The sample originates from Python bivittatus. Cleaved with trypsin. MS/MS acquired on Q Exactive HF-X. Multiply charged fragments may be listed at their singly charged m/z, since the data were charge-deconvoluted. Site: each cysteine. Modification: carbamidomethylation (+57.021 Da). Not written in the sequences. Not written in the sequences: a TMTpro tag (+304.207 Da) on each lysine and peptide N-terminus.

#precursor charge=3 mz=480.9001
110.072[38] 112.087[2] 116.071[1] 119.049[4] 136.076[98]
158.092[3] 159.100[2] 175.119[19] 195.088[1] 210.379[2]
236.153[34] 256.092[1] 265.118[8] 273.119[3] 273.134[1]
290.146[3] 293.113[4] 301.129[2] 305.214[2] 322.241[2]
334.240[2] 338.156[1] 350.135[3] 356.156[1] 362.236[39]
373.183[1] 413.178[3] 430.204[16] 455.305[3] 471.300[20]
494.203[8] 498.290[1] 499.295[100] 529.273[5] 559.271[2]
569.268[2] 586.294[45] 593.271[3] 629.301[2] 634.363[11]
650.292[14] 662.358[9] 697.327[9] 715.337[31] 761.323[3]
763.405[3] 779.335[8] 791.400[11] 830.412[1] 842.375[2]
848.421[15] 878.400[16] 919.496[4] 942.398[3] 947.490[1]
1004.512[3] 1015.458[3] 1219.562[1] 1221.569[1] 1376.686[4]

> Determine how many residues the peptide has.
10 amino acid residues.

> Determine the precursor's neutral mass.
Computed: 1439.678 Da. Method: (m/z − 1.00728) × 3.

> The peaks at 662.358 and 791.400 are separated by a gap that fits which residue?
The interval measures 129.042 and matches glutamate (E), residue mass 129.043.

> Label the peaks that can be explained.
y1 +R at 175.12, y2 +D at 290.15, y4 +GM[Oxidation] at 494.20, y5 +V at 593.27, y6 +G at 650.29, y7 +E at 779.34, y8 +Y at 942.40, b1 +G at 362.24, b2 +H at 499.30, b3 +Y at 662.36, b4 +E at 791.40, b5 +G at 848.42, b6 +V at 947.49, b7 +G at 1004.51, y1-NH3 at 158.09, y2-NH3 at 273.12, y3-CH4SO at 373.18, y4-CH4SO at 430.20, y5-CH4SO at 529.27, y6-CH4SO at 586.29, y7-CH4SO at 715.34, y7-H2O at 761.32, y8-CH4SO at 878.40, y9-CH4SO at 1015.46, b5-H2O at 830.41, a1 at 334.24, a2 at 471.30, a3 at 634.36, a4 at 763.41, a6 at 919.50, int(YE-CO) at 265.12, int(HY-CO) at 273.13, int(YE) at 293.11, int(HY) at 301.13, int(YEG) at 350.14, H immonium at 110.07, R-NH3 immonium at 112.09, Y immonium at 136.08, cleaved tag at 305.21

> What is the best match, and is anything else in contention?
GHYEGVGM[Oxidation]DR (confidence 99%)

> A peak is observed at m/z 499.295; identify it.
That peak, m/z 499.295, is b2: the first 2 residues (GH), charge 1+.

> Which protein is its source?
Nebulin-related-anchoring protein-like (LOC103055167, A0A9F2RCD1), residues 413 to 422.